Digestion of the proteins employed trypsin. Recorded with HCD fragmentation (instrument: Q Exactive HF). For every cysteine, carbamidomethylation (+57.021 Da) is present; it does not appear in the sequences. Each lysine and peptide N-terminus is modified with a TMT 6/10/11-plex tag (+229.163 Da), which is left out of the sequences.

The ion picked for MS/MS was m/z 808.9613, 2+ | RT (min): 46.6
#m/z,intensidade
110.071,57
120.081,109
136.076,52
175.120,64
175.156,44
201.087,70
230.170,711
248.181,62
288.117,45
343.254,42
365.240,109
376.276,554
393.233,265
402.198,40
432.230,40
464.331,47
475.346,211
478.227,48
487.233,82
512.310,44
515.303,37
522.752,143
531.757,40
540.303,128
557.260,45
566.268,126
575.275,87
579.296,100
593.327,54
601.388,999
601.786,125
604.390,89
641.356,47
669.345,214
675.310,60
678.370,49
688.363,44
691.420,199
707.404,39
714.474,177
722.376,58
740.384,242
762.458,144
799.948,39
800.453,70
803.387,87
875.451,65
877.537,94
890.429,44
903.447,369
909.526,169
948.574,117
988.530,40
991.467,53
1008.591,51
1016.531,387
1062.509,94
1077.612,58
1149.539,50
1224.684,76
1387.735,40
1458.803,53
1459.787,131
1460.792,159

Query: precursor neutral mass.
Mass (neutral) 1615.908 Da, computed as (m/z − 1.00728) × 2.

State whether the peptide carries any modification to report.
Modifications to report: none.

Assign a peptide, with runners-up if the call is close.
  YFEAYLPQK (firm, 99%)

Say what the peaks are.
y1: 376.276
y3: 601.388
y4: 714.474
y5: 877.537
y6: 948.574
y7: 1077.612
y8: 1224.684
b1: 393.233
b2: 540.303
b3: 669.345
b4: 740.384
b5: 903.447
b6: 1016.531
b4-H2O: 722.376
a1: 365.240
a2: 512.310
a3: 641.356
a5: 875.451
a6: 988.530
p-H2O²⁺: 799.948
p-NH3²⁺: 800.453
internal-EA: 201.087
immonium F: 120.081
immonium Y: 136.076
cleaved tag: 230.170

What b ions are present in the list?
b1, b2, b3, b4, b5 and b6.

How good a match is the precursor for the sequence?
Theoretical m/z 808.9581; mass error +4.0 ppm.

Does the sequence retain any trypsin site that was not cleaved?
Missed cleavages: none.

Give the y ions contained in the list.
y1, y3, y4, y5, y6, y7 and y8.